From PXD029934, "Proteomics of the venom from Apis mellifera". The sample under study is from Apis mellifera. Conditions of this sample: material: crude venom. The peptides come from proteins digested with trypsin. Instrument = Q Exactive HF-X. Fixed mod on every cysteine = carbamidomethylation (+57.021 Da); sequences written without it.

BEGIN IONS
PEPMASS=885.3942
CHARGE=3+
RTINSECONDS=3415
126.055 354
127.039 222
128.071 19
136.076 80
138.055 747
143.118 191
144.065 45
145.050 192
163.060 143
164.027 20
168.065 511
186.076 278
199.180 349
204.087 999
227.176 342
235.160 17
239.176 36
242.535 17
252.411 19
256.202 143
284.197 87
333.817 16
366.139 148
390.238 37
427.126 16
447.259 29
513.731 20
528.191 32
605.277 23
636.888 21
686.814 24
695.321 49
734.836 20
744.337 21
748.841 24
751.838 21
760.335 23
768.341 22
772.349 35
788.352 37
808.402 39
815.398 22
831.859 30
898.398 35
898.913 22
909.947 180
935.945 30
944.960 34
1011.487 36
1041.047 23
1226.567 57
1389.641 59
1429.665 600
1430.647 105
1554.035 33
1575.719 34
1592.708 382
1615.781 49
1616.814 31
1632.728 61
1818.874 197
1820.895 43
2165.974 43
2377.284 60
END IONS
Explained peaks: none
Proposed peptide: no reliable match